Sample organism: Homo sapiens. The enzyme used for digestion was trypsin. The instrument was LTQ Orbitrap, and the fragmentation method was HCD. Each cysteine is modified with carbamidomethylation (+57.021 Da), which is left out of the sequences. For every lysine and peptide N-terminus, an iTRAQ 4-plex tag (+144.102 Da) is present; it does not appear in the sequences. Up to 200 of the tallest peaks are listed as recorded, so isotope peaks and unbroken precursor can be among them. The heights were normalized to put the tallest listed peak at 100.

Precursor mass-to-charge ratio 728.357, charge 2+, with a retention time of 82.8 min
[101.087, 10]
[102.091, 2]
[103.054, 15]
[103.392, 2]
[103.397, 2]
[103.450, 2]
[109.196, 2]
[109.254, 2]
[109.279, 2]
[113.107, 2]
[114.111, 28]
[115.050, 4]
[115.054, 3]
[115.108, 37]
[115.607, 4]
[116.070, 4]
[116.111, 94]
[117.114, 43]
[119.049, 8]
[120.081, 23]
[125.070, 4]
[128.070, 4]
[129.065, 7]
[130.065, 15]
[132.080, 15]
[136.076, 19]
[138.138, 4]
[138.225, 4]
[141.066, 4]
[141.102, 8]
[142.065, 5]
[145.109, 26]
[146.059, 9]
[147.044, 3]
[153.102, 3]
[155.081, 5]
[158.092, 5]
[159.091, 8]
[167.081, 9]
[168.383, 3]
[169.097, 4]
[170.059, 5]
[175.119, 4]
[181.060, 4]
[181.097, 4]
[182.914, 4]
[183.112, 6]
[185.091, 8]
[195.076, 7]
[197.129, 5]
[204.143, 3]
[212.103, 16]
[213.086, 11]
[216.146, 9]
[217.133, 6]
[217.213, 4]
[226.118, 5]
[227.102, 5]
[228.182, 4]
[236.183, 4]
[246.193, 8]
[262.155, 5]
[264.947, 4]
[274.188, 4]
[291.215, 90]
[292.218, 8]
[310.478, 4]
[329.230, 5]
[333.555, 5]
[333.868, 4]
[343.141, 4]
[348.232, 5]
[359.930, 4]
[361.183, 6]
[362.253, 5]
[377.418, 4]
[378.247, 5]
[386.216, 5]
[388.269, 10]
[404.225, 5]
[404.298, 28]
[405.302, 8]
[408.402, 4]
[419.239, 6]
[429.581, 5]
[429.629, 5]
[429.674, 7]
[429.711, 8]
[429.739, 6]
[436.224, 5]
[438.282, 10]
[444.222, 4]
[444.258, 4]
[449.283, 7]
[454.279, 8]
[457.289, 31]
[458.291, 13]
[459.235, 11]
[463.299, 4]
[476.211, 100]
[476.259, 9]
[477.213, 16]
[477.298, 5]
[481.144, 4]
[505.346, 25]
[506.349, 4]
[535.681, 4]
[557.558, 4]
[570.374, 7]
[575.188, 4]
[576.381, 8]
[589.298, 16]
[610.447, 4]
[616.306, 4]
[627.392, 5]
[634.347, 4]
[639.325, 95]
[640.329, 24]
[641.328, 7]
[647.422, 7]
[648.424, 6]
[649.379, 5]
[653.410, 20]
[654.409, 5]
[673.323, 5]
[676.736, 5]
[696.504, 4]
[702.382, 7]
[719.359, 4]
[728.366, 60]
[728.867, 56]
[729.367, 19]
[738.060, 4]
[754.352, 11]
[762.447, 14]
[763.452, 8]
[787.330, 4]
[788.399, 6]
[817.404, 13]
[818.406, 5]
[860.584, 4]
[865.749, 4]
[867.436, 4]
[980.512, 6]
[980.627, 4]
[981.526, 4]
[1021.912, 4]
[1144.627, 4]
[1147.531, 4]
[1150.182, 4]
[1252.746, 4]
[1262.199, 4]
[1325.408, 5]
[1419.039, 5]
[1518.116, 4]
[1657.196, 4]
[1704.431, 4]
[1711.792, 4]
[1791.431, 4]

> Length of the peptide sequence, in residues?
It contains 11 residues.

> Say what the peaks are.
114.111 [reporter ion], 115.108 [reporter ion], 116.111 [reporter ion], 117.114 [reporter ion], 120.081 [imm(F)], 136.076 [imm(Y)], 145.109 [cleaved tag], 158.092 [y1-NH3], 175.119 [y1], 204.143 [a1], 361.183 [b2], 419.239 [y3], 459.235 [y4-NH3], 476.211 [b3], 476.259 [y4], 477.213 [b3 isotope], 589.298 [b4], 639.325 [y5], 640.329 [y5 isotope], 641.328 [y5 2nd isotope], 702.382 [b5], 719.359 [precursor-H2O++], 728.366 [precursor++], 728.867 [precursor++ isotope], 729.367 [precursor++ 2nd isotope], 754.352 [y6], 817.404 [b6], 818.406 [b6 isotope], 867.436 [y7], 980.512 [y8]

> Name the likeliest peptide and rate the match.
SEDLLDYGPFR [0.90]